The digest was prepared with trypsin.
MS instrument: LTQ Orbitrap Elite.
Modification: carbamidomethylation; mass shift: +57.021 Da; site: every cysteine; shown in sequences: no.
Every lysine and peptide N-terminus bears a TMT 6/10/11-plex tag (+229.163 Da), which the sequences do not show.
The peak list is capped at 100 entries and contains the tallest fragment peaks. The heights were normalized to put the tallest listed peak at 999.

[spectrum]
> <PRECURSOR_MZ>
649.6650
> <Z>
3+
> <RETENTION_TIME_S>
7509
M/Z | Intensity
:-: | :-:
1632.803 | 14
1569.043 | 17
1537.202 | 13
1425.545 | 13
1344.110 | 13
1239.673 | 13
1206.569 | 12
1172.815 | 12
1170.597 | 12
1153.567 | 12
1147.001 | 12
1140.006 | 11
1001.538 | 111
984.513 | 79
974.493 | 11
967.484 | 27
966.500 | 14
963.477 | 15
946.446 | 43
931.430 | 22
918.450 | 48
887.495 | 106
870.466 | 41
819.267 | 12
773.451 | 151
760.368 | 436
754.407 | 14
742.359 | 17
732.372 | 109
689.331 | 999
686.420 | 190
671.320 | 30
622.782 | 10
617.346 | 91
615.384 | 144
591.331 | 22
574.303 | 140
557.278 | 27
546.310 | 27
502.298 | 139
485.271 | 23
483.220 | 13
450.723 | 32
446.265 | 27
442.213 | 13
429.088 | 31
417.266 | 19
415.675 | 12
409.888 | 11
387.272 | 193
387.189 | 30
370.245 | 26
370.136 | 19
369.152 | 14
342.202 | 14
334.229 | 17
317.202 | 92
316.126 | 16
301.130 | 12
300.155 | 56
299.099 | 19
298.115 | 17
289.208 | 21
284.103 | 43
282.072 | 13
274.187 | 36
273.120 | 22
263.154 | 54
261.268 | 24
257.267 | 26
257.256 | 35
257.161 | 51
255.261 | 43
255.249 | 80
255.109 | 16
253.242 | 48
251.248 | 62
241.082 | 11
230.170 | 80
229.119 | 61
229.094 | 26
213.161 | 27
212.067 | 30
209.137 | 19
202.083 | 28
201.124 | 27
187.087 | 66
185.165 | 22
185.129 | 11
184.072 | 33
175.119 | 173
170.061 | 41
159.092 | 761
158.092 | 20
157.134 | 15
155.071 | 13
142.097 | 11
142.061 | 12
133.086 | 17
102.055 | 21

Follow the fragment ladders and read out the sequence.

In neutral form, the 3+ precursor at m/z 649.6650 has a mass of 1945.973 Da.

Stepping through the y ions from the C-terminus, beginning from water plus a proton (19.018):
y1 175.119: +156.101 = R
y2 274.187: +99.068 = V
y3 387.272: +113.085 = L/I
y4 502.298: +115.026 = D
y5 615.384: +113.086 = L/I
y6 686.420: +71.036 = A
y7 773.451: +87.031 = S
y8 887.495: +114.044 = N
y9 1001.538: +114.043 = N
Final y -> MH+: 945.44 = a gap (residues unknown)

b fragments, read from the N-terminus, starting with one proton (1.007):
b1 317.202: +316.195 = S with the terminal +229.16
b3 574.303: +257.101 = possibly A + W, or C(+57.02) + P, or E + Q
b4 689.331: +115.028 = D
b5 760.368: +71.037 = A
b6 946.446: +186.078 = W

So far the sequence reads S[gap 257.101]DAWNNSALDLVR, with masses in place of the unread parts. Any L could be I.

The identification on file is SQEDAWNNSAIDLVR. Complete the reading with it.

257.101: QE, 257.101 by calculation
Total: 1945.970 Da calculated, 1945.973 Da from the precursor.

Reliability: 99%
Fragment ions: 689.331 (b4); 159.092 (imm. W); 760.368 (b5); 387.272 (y3); 686.420 (y6); 175.119 (y1); 773.451 (y7); 615.384 (y5); 574.303 (b3); 502.298 (y4); 1001.538 (y9); 732.372 (a5); 887.495 (y8); 317.202 (b1); 230.170 (cleaved tag); 984.513 (y9-NH3); 229.119 (int. ID); 300.155 (int. AID); 257.161 (y2-NH3); 918.450 (a6); 946.446 (b6); 870.466 (y8-NH3); 274.187 (y2); 184.072 (int. NS-H2O); 671.320 (b4-H2O); 387.189 (int. SAID); 202.083 (int. NS); 557.278 (b3-NH3); 546.310 (a3); 201.124 (int. ID-CO); 213.161 (int. LV); 229.094 (int. NN); 370.245 (y3-NH3); 485.271 (y4-NH3); 273.120 (int. NSA); 185.165 (int. LV-CO); 102.055 (imm. E); 289.208 (a1); 158.092 (y1-NH3); 417.266 (a2); 298.115 (int. NNS-H2O); 742.359 (b5-H2O); 316.126 (int. NNS); 255.109 (int. NSA-H2O); 157.134 (int. AI-CO); 342.202 (int. IDL); 301.130 (int. WN); 1170.597 (y10-NH3); 185.129 (int. AI)